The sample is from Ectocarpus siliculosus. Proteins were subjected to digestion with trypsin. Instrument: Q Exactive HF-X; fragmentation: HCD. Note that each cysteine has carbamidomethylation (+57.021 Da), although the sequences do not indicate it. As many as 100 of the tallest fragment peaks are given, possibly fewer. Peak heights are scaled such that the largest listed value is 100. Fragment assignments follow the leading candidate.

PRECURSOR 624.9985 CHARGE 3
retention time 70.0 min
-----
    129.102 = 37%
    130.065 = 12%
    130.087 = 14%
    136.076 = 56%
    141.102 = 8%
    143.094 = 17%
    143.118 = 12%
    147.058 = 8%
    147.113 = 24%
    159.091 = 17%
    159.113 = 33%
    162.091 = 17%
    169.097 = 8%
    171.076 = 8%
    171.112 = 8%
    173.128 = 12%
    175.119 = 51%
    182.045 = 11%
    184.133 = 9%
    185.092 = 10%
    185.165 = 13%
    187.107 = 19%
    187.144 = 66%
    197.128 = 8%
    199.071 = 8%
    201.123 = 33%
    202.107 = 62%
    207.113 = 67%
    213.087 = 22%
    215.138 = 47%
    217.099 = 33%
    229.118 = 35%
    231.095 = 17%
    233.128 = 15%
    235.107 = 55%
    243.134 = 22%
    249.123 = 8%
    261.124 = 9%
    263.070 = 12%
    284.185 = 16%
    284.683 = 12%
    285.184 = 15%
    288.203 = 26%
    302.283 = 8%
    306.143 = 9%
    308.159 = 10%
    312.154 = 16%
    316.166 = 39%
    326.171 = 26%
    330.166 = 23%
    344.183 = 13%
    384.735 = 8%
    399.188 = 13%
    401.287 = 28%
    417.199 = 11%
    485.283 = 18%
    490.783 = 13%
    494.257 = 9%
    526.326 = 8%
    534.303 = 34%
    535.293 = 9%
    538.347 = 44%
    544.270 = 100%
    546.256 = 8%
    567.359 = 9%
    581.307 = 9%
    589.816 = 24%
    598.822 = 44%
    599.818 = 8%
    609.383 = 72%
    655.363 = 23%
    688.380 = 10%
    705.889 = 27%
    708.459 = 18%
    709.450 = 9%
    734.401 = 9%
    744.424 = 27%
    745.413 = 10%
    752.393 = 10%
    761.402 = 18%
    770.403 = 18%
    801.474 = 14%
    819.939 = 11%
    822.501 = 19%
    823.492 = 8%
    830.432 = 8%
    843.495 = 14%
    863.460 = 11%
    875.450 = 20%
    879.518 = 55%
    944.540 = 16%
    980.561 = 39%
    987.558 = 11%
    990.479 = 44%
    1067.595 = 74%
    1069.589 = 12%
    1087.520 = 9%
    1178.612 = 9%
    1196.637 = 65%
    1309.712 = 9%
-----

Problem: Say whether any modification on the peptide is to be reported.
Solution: Negative.

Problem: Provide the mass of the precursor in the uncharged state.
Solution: 1871.974 Da, where the mass equals 3 times (m/z − 1.00728).

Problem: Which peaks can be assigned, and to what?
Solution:
y1 +R: 175.119
y2 +L: 288.203
y3 +L: 401.287
y4 +H: 538.347
y5 +A: 609.383
y7 +NV: 822.501
y8 +G: 879.518
y9 +T: 980.561
y9(2+): 490.783
y10 +S: 1067.595
y10(2+): 534.303
y11 +E: 1196.637
y11(2+): 598.822
y12 +I: 1309.712
y12(2+): 655.363
y13(2+) +T: 705.889
y14(2+) +E: 770.403
y15(2+) +V: 819.939
y16(2+) +S: 863.460
b2 +FS: 235.107
y11-H2O(2+): 589.816
y14-H2O(2+): 761.402
b2-H2O: 217.099
b3-H2O: 316.166
b5-H2O: 546.256
a2: 207.113
internal VA-CO: 143.118
internal SV-CO: 159.113
internal SV-H2O: 169.097
internal VA: 171.112
internal SV: 187.107
internal TI-CO: 187.144
internal TI-H2O: 197.128
internal VE-CO: 201.123
internal ET-H2O: 213.087
internal TI: 215.138
internal VE: 229.118
internal ET: 231.095
internal IE: 243.134
internal VET-H2O: 312.154
internal ETI-H2O: 326.171
internal VET: 330.166
internal ETI: 344.183
internal SVET: 417.199

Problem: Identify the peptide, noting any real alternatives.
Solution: FSVETIESTGNVAHLLR 0.99

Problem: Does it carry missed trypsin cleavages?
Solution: No missed sites.